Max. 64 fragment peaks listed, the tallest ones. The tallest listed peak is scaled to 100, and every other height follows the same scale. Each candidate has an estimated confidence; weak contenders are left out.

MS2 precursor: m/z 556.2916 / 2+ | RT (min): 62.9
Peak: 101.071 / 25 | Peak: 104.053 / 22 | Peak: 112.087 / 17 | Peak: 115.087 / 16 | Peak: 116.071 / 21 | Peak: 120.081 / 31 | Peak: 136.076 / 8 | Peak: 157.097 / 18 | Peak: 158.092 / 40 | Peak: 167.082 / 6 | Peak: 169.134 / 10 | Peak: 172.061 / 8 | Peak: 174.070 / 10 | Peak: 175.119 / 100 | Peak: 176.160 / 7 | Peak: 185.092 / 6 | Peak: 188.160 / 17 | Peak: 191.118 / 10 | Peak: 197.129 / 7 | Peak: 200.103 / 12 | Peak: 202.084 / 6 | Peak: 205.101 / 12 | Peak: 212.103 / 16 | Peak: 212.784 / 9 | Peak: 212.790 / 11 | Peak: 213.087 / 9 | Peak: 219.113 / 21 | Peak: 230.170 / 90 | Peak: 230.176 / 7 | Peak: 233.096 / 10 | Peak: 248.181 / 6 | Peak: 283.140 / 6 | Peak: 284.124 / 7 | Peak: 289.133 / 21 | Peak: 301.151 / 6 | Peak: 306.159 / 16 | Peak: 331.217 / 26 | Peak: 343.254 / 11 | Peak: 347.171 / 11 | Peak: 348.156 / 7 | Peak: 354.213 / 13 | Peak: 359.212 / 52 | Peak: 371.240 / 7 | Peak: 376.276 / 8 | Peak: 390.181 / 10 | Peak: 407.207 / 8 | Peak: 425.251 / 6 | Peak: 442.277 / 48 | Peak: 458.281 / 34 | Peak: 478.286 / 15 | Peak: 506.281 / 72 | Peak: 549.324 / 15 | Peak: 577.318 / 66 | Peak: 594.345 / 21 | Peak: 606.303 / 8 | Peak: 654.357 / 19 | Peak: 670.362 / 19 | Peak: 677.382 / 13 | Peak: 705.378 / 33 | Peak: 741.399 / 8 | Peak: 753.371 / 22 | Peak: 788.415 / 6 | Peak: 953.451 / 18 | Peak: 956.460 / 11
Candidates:
- [TMT6plex]-EFAQTMR (confidence 0.99)
Mods: a TMT 6/10/11-plex tag on the N-terminus; Monoisotopic mass: 1110.5695 Da; Error: -0.7 ppm; Intensity explained: 65%; From protein: T-complex protein 1 subunit theta (CCT8, Q7K3J0); Residues: 38-44; Residues whose order the peaks leave open: none
Ions assigned:
Peak: 101.071 / 25 [Imm-Q] | Peak: 104.053 / 22 [Imm-M] | Peak: 112.087 / 17 [Imm-R-NH3] | Peak: 115.087 / 16 [unknown] | Peak: 116.071 / 21 [unknown] | Peak: 120.081 / 31 [Imm-F] | Peak: 136.076 / 8 [unknown] | Peak: 157.097 / 18 [unknown] | Peak: 158.092 / 40 [y1-NH3+] | Peak: 167.082 / 6 [unknown] | Peak: 169.134 / 10 [unknown] | Peak: 172.061 / 8 [unknown] | Peak: 174.070 / 10 [unknown] | Peak: 175.119 / 100 [y1+] | Peak: 176.160 / 7 [unknown] | Peak: 185.092 / 6 [unknown] | Peak: 188.160 / 17 [unknown] | Peak: 191.118 / 10 [internal-FA-CO] | Peak: 197.129 / 7 [unknown] | Peak: 200.103 / 12 [internal-AQ] | Peak: 202.084 / 6 [unknown] | Peak: 205.101 / 12 [internal-TM-CO] | Peak: 212.103 / 16 [unknown] | Peak: 212.784 / 9 [unknown] | Peak: 212.790 / 11 [unknown] | Peak: 213.087 / 9 [unknown] | Peak: 219.113 / 21 [internal-FA] | Peak: 230.170 / 90 [tag ion] | Peak: 230.176 / 7 [unknown] | Peak: 233.096 / 10 [internal-TM] | Peak: 248.181 / 6 [unknown] | Peak: 283.140 / 6 [internal-AQT-H2O] | Peak: 284.124 / 7 [unknown] | Peak: 289.133 / 21 [y2-NH3+] | Peak: 301.151 / 6 [internal-AQT] | Peak: 306.159 / 16 [y2+] | Peak: 331.217 / 26 [a1+] | Peak: 343.254 / 11 [unknown] | Peak: 347.171 / 11 [internal-FAQ] | Peak: 348.156 / 7 [unknown] | Peak: 354.213 / 13 [unknown] | Peak: 359.212 / 52 [b1+] | Peak: 371.240 / 7 [unknown] | Peak: 376.276 / 8 [unknown] | Peak: 390.181 / 10 [y3-NH3+] | Peak: 407.207 / 8 [y3+] | Peak: 425.251 / 6 [unknown] | Peak: 442.277 / 48 [unknown] | Peak: 458.281 / 34 [unknown] | Peak: 478.286 / 15 [a2+] | Peak: 506.281 / 72 [b2+] | Peak: 549.324 / 15 [a3+] | Peak: 577.318 / 66 [b3+] | Peak: 594.345 / 21 [unknown] | Peak: 606.303 / 8 [y5+] | Peak: 654.357 / 19 [unknown] | Peak: 670.362 / 19 [unknown] | Peak: 677.382 / 13 [a4+] | Peak: 705.378 / 33 [b4+] | Peak: 741.399 / 8 [unknown] | Peak: 753.371 / 22 [y6+] | Peak: 788.415 / 6 [b5-H2O+] | Peak: 953.451 / 18 [unknown] | Peak: 956.460 / 11 [unknown]

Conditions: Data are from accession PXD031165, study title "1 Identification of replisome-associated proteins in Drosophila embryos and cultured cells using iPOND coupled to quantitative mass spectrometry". Sample origin: Drosophila melanogaster. Sample details: material: whole embryos; time: 3-5 h after egg laying (post-MZT); extract: iPOND streptavidin pull-down of EdU-labelled nascent chromatin; multiplexed conditions: EdU pulse and thymidine chase replicates. Cleaved with trypsin. The method of fragmentation was HCD.